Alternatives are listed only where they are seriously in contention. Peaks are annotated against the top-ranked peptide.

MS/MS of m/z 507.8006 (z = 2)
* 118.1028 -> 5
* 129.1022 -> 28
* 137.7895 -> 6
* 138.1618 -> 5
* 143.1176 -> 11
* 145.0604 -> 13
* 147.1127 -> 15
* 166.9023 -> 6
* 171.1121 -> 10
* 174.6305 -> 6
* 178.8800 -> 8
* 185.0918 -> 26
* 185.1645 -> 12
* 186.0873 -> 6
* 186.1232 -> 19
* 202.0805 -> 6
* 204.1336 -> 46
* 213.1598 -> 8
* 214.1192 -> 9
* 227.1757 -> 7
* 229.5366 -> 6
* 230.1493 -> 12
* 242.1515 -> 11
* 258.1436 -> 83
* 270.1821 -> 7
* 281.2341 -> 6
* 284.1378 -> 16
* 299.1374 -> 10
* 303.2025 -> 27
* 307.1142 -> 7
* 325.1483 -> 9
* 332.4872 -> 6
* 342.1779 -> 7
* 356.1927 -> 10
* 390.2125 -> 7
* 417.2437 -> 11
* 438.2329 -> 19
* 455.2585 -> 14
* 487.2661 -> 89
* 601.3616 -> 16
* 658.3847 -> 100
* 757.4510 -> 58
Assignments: [(147.1127, "y1"), (204.1336, "y2"), (303.2025, "y3"), (417.2437, "y4"), (601.3616, "y6"), (658.3847, "y7"), (757.4510, "y8"), (145.0604, "b2"), (258.1436, "b3"), (129.1022, "y1-H2O"), (186.1232, "y2-H2O"), (230.1493, "a3"), (143.1176, "int(GI-CO)"), (171.1121, "int(GI)"), (185.1645, "int(IV-CO)"), (186.0873, "int(AN)"), (213.1598, "int(IV)"), (214.1192, "int(NV)"), (270.1821, "int(GIV)"), (342.1779, "int(ANVG)"), (356.1927, "int(GLAN)")]
Proposed peptide: SGIVGLANVGK
Conf.: confident, 99%
Mods: none; Elemental formula: C44H79N13O14; Calculated mass: 1013.5869 Da; Precursor error: -0.3 ppm; Explained intensity: 65%; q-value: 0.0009; Source protein: Obg-like ATPase 1 (OLA1, A0AAV5QVN8); Residues: 23-33; Observed mass: 1013.587 Da; Residues the ladder does not order: S1-G2, L6-A7

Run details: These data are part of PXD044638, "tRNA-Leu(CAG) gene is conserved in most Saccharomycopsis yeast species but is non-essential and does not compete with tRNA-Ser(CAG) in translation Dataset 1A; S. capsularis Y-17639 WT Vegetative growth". In terms of species, the sample is from Saccharomycopsis capsularis. Sample details: strain: NRRL Y-17639; genotype: wild type; material: cells; medium: YPD agar; time: vegetative growth, 3 days. Enzymatic digestion was performed using trypsin. Data acquired on Q Exactive. Fragment m/z values are singly charged equivalents where a charge could be assigned, and as recorded otherwise.